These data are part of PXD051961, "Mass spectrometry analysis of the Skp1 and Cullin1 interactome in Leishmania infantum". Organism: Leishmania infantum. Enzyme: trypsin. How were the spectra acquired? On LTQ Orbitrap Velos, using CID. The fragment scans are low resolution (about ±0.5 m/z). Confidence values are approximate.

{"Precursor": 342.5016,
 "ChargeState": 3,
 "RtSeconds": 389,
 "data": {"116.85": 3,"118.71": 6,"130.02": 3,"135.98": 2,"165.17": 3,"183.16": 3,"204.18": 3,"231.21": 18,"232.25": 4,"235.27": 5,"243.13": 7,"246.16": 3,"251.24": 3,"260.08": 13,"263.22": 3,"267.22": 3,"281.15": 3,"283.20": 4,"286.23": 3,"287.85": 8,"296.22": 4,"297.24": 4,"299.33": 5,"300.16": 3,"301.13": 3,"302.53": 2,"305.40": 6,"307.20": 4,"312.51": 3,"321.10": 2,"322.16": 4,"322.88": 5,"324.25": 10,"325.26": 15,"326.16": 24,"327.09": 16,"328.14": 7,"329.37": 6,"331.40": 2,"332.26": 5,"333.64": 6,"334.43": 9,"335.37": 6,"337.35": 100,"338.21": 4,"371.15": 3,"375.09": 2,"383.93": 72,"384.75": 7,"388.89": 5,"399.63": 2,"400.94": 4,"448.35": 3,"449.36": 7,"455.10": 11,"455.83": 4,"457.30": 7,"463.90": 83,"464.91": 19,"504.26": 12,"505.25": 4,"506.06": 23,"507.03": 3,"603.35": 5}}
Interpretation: VC(cam)YVYHGK [0.99]
Modified residues: carbamidomethylation on C2
Calculated monoisotopic mass: 1024.4800 Da
Mass error: +2.9 ppm
Explained intensity: 34%
Cleavages seen: 5 of 7
Protein's organism: Leishmania infantum
Measured neutral mass: 1024.483 Da
Fragment ions: imm. Y (135.98); y2 (204.18); b2 (260.08); y3-NH3 (324.25); b5-H2O²⁺ (334.43); y6²⁺ (383.93); y7²⁺ (463.90); y4 (504.26); y4 13C (505.25); y5 (603.35)